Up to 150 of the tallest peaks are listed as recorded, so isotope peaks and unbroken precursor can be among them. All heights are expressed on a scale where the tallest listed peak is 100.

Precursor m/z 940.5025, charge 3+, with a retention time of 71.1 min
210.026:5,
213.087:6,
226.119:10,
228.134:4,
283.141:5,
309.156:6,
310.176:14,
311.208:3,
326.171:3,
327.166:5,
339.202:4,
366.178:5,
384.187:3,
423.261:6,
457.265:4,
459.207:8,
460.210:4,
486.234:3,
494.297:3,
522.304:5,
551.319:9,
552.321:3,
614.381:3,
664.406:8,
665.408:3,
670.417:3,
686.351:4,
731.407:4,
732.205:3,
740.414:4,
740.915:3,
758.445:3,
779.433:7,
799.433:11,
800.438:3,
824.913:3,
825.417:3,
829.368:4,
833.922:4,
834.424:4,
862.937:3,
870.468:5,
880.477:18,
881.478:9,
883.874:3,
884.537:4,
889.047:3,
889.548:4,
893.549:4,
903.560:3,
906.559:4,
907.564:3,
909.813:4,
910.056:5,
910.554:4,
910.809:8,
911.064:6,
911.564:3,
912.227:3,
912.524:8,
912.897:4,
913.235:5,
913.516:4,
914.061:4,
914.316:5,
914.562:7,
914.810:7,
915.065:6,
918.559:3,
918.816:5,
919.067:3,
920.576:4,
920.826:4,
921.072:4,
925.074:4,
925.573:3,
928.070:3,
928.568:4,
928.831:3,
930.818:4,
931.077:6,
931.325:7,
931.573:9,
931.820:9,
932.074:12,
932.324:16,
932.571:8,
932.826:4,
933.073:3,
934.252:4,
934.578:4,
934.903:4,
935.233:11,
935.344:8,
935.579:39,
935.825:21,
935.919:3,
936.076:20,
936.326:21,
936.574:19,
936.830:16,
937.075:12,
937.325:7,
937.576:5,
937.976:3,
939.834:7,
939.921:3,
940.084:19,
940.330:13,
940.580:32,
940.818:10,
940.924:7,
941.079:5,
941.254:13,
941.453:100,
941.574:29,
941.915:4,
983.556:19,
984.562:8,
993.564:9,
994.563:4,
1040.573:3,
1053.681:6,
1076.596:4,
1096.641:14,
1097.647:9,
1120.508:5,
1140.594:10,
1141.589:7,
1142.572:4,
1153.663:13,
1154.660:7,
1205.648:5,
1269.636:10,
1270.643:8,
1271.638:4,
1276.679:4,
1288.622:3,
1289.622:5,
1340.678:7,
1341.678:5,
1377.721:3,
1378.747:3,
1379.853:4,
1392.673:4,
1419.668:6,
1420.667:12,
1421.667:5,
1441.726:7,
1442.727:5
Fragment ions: [(310.176, "y(2) +YK"), (423.261, "y(3) +I"), (494.297, "y(4) +A"), (551.319, "y(5) +G"), (664.406, "y(6) +L"), (779.433, "y(7) +D"), (880.477, "y(8) +T"), (993.564, "y(9) +I"), (1140.594, "y(10) +M[Oxidation]"), (1269.636, "y(11) +E"), (1340.678, "y(12) +A"), (1441.726, "y(13) +T"), (833.922, "y(15)^2 +PQ"), (1276.679, "y(24)^2"), (339.202, "b(4)"), (686.351, "b(7) +PYS"), (799.433, "b(8) +I"), (912.524, "b(9) +I"), (983.556, "b(10) +A"), (1096.641, "b(11) +L"), (1153.663, "b(12) +G"), (1076.596, "y(10)-64"), (1205.648, "y(11)-64"), (1377.721, "y(13)-64"), (824.913, "y(15)-18^2"), (825.417, "y(15)-17^2"), (311.208, "a(4)"), (226.119, "int PGA"), (283.141, "int GPQ"), (309.156, "int PQT-18"), (327.166, "int PQT"), (384.187, "int GPQT"), (486.234, "int PGAPY"), (552.321, "y(5)+i"), (665.408, "y(6)+i"), (800.438, "b(8)+i"), (834.424, "y(15)^2+i"), (881.478, "y(8)+i"), (984.562, "b(10)+i"), (994.563, "y(9)+i"), (1097.647, "b(11)+i"), (1141.589, "y(10)+i"), (1154.660, "b(12)+i"), (1270.643, "y(11)+i"), (1271.638, "y(11)+2i"), (1341.678, "y(12)+i"), (1442.727, "y(13)+i")]
Peptide matches:
  LPGAPYSIIALGPQTAEM[Oxidation]ITDLGAIYK	secure, 99%
Mods: oxidation on M18
Calculated monoisotopic mass: 2818.4827 Da
Mass error: +1.1 ppm
Matched intensity: 29%
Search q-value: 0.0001
Neutral mass: 2818.486 Da

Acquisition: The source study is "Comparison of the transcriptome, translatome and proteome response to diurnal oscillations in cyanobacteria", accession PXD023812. The analysed material came from Synechocystis sp. PCC 6803 substr. GT-I. Digested with trypsin. Fragmentation: HCD; instrument: Q Exactive HF.